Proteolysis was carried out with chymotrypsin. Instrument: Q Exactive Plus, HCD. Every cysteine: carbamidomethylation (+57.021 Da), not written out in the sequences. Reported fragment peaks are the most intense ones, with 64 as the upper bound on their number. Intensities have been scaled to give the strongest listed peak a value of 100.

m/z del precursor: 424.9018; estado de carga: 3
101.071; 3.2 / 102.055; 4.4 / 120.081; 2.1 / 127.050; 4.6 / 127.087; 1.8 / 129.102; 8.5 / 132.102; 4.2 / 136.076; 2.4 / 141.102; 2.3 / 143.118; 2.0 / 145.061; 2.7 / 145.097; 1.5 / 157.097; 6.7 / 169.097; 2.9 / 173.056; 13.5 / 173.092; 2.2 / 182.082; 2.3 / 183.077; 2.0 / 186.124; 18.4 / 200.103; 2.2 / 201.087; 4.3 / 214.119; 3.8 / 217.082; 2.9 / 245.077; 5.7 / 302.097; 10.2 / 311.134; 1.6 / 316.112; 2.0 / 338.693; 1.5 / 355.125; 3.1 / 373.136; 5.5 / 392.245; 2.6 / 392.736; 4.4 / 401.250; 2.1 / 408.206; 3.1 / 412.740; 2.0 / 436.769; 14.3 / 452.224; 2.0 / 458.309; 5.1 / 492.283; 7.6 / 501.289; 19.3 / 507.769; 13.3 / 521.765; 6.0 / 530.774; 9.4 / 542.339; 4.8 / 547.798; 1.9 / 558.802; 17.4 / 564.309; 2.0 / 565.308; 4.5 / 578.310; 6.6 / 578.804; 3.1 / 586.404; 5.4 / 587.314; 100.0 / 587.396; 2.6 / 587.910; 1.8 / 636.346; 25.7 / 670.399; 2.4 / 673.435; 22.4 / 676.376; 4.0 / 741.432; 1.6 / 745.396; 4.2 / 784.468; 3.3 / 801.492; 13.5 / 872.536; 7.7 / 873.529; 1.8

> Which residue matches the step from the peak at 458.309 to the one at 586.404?
The residue mass of lysine (K) is 128.095, which matches the gap of 128.095.

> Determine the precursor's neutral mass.
By the relation M = (m/z − 1.00728) × 3, M is 1271.684 Da.

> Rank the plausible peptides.
VGDEAQSKRGIL
ID confidence: very high, 99%

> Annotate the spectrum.
132.10: y1, 458.31: y4, 586.40: y5, 673.44: y6, 801.49: y7, 401.25: y7 2+, 872.54: y8, 436.77: y8 2+, 501.29: y9 2+, 558.80: y10 2+, 587.31: y11 2+, 157.10: b2, 784.47: y7-NH3, 392.25: y7-H2O 2+, 392.74: y7-NH3 2+, 492.28: y9-H2O 2+, 578.31: y11-H2O 2+, 578.80: y11-NH3 2+, 129.10: a2, 145.06: int(GD-CO), 173.06: int(GD), 173.09: int(EA-CO), 183.08: int(EA-H2O), 200.10: int(AQ), 201.09: int(EA), 217.08: int(DE-CO), 245.08: int(DE), 302.10: int(GDE), 316.11: int(DEA), 373.14: int(GDEA), 101.07: imm Q, 102.06: imm E